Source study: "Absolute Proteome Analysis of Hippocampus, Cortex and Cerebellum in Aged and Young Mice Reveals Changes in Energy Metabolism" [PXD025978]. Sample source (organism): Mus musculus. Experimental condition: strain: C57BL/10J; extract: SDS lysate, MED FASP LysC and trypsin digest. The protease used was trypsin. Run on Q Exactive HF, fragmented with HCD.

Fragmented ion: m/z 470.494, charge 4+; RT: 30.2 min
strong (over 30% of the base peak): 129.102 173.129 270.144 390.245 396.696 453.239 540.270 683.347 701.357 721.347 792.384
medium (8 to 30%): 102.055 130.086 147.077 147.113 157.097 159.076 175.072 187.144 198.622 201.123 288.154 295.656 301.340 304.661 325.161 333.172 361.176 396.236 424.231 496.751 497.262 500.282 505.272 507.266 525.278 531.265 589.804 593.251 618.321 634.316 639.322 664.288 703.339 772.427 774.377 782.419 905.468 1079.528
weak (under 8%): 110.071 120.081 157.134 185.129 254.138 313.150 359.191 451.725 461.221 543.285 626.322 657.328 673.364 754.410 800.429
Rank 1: EGRVTTGVSSIASEDSRK - confident
Elemental formula: C75H131N25O31
Monoisotopic mass: 1877.9443 Da
Explained intensity: 82%
Protein's organism: Mus musculus
Measured neutral mass: 1877.947 Da
Fragment assignments:
m/z 147.113: y1
m/z 390.245: y3
m/z 505.272: y4
m/z 634.316: y5
m/z 721.347: y6
m/z 361.176: y6^2+
m/z 792.384: y7
m/z 396.696: y7^2+
m/z 905.468: y8
m/z 453.239: y8^2+
m/z 496.751: y9^2+
m/z 1079.528: y10
m/z 540.270: y10^2+
m/z 589.804: y11^2+
m/z 618.321: y12^2+
m/z 543.285: b5
m/z 701.357: b7
m/z 800.429: b8
m/z 129.102: y1-18
m/z 130.086: y1-17
m/z 703.339: y6-18
m/z 774.377: y7-18
m/z 531.265: y10-18^2+
m/z 325.161: b3-18
m/z 424.231: b4-18
m/z 525.278: b5-18
m/z 626.322: b6-18
m/z 683.347: b7-18
m/z 782.419: b8-18
m/z 102.055: a1
m/z 159.076: a2
m/z 673.364: a7
m/z 772.427: a8
m/z 147.077: int. SS-28
m/z 157.097: int. GV
m/z 157.134: int. IA-28
m/z 173.129: int. VT-28
m/z 175.072: int. SS
m/z 185.129: int. IA
m/z 201.123: int. VT
m/z 270.144: int. SSI-18
m/z 288.154: int. SSI
m/z 359.191: int. VTTG